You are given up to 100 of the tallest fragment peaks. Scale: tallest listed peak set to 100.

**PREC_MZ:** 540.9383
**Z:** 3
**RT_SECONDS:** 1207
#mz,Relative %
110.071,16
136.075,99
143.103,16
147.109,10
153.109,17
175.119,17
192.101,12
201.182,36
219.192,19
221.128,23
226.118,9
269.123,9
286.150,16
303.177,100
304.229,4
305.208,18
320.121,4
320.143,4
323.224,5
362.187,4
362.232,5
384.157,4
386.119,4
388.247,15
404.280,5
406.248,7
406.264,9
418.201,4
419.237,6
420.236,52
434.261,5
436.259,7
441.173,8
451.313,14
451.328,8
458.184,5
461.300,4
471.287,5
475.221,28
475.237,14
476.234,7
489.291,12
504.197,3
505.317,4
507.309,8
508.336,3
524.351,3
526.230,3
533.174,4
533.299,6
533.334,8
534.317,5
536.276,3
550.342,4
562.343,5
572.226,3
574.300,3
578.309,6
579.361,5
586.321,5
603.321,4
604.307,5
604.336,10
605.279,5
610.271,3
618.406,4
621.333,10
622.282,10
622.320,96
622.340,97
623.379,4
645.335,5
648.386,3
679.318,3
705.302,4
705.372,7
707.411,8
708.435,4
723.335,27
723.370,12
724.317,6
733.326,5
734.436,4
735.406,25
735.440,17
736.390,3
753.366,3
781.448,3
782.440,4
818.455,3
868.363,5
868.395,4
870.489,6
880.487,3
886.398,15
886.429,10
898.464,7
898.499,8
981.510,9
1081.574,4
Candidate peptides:
1. [iTRAQ8plex]-TTDLYTFGDQR	near certain
Elemental formula: C64[13C]7H109N18[15N]O24 | Monoisotopic mass: 1619.8098 Da | Matched intensity: 45% | Cleavages seen: 10 of 10 | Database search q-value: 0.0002 | Precursor neutral mass: 1619.793 Da | Order taken from the database: none
Marked peaks: {"136.075": "immonium Y", "175.119": "y1", "286.150": "y2-17", "303.177": "y2", "305.208": "tag ion", "320.121": "int(FGD)", "362.187": "y6^2", "406.264": "b1", "418.201": "y3", "458.184": "y4-17", "475.221": "y4", "489.291": "b2-18", "507.309": "b2", "604.307": "y5-18", "604.336": "b3-18", "605.279": "y5-17", "622.282": "y5", "622.340": "b3", "723.335": "y6", "735.406": "b4", "868.395": "y7-18", "870.489": "a5", "880.487": "b5-18", "886.398": "y7", "898.499": "b5", "981.510": "b6-18"}

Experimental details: The biological source of the sample is Arachis hypogaea. Sample details: run type: fraction series; material: shell; extract: high-pH reversed-phase peptide fraction; itraq channels: mixed treatment conditions. Digestion: trypsin. These spectra were measured on TripleTOF 5600.